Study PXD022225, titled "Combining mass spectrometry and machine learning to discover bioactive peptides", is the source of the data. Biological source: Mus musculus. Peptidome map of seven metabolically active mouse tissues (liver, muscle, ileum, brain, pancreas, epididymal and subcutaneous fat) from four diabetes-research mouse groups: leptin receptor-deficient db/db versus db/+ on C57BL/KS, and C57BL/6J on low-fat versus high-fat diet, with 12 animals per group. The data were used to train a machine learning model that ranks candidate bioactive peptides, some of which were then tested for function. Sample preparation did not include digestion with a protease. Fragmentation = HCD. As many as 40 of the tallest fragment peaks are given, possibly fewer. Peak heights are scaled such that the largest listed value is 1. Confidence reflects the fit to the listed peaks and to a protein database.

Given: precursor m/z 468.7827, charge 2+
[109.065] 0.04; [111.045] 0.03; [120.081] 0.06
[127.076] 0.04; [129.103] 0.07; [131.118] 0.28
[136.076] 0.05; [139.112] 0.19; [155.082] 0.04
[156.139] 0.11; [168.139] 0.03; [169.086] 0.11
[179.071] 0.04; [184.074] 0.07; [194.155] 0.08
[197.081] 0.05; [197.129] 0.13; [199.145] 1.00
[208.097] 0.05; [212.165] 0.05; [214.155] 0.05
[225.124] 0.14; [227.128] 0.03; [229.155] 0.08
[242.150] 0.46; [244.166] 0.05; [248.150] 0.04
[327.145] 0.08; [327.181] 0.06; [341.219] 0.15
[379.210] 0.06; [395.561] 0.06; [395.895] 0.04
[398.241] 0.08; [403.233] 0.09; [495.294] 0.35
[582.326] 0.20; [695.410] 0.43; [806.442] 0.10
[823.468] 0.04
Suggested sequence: LQISPGPPK
ID confidence: 99%
Formula: C43H73N11O12; Precursor mass error: +7.3 ppm; Explained intensity: 45%; Bonds covered: 7 of 8; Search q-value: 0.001; Taxon: Mus musculus; Order not fixed by the main ion series: P8-K9
Matched peaks:
mz,ion
129.103,y1-H2O
155.082,internal PG
214.155,a2
225.124,b2-NH3
242.150,b2
244.166,y2
248.150,y5²⁺
341.219,y3
398.241,y4
403.233,y8-H2O²⁺
495.294,y5
582.326,y6
695.410,y7
806.442,y8-NH3
823.468,y8